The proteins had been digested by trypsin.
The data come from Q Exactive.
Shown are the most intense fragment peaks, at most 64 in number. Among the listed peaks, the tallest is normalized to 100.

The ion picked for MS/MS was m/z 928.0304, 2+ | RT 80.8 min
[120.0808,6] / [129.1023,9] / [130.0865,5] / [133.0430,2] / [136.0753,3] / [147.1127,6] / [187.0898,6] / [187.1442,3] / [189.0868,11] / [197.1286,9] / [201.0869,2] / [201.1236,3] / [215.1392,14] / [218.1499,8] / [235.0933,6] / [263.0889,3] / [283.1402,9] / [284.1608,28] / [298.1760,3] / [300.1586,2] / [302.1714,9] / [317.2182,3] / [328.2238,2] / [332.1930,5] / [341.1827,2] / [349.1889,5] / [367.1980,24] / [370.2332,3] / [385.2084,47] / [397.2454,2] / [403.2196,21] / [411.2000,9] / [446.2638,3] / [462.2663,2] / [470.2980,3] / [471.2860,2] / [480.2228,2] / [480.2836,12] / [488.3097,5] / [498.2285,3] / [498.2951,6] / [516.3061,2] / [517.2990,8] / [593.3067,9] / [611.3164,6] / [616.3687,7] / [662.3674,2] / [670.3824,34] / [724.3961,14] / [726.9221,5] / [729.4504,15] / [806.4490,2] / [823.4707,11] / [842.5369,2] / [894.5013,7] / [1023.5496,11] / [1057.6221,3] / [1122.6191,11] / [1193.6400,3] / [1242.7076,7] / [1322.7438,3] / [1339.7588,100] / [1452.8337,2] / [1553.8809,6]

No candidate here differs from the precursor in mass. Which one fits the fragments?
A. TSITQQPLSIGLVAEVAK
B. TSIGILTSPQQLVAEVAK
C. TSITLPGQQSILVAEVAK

Selected: C, TSITLPGQQSILVAEVAK.

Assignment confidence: 99%
Labelled peaks:
y1 +K	147.1127
y2 +A	218.1499
y3 +V	317.2182
y4 +E	446.2638
y5 +A	517.2990
y6 +V	616.3687
y7 +L	729.4504
y8 +I	842.5369
y10 +QS	1057.6221
y12 +GQ	1242.7076
y13 +P	1339.7588
y14 +L	1452.8337
y14++	726.9221
y15 +T	1553.8809
b2 +TS	189.0868
b3 +I	302.1714
b4 +T	403.2196
b5 +L	516.3061
b7 +PG	670.3824
y1-H2O	129.1023
y1-NH3	130.0865
y2-NH3	201.1236
y13-NH3	1322.7438
b3-H2O	284.1608
b4-H2O	385.2084
b5-H2O	498.2951
a5	488.3097
internal-IT-CO	187.1442
internal-IT-H2O	197.1286
internal-AE	201.0869
internal-IT	215.1392
internal-PGQ	283.1402
internal-ITL	328.2238
internal-PGQQ	411.2000
internal-PGQQS	498.2285
internal-PGQQSI	611.3164